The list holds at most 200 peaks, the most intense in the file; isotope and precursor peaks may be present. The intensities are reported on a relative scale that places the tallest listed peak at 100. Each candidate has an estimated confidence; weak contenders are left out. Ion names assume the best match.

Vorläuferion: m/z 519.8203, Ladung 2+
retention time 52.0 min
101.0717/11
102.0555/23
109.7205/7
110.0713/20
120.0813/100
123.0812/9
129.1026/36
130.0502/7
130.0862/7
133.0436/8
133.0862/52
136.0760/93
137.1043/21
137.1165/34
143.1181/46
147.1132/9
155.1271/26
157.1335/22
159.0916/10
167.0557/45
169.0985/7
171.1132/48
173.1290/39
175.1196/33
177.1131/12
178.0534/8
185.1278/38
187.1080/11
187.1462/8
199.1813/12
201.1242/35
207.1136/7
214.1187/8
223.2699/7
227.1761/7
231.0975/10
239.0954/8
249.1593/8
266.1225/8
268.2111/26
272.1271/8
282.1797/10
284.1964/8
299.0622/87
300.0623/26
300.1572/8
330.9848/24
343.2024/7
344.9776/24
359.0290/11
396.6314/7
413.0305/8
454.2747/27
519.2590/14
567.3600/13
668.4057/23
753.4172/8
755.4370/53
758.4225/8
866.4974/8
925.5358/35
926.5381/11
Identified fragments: 102.0555: imm E, 137.1165: y1-H2O, 143.1181: a2, 155.1271: y1, 171.1132: b2, 268.2111: y2, 284.1964: b3, 300.1572: int(LGE), 454.2747: y4, 567.3600: y5, 668.4057: y6, 753.4172: b8-H2O, 755.4370: y7, 866.4974: b9-H2O, 925.5358: y9, 926.5381: y9 M+1
Possible sequences:
* LGLSTLGELK[Label:13C(6)15N(2)] (confident)
Modifications: a heavy SILAC label on K10 | Elemental formula: C40[13C]6H83N9[15N]2O15 | Calculated mass: 1037.6212 Da | Error: +4.7 ppm | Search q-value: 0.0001 | Source protein: Tumor protein D54 (TPD52L2, O43399) | Residues: 81-90 | Order not fixed by the main ion series: G7-E8

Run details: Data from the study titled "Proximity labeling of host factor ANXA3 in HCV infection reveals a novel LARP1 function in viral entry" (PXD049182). The study looks for host proteins near annexin A3 (ANXA3) in hepatitis C virus-infected hepatoma cells, using BioID2 proximity labeling with SILAC quantification. ANXA3-BioID2 or BioID2-only cells, HCV-infected or uninfected, were biotin-labeled. Experimental condition: organism: Homo sapiens; hepatitis C virus; strain: Huh7.5; material: cell lysate streptavidin pull-down; extract: biotinylated proteins, streptavidin enrichment, in-gel trypsin digest. Digest: trypsin. The measurements used Q Exactive as the mass spectrometer and HCD for fragmentation.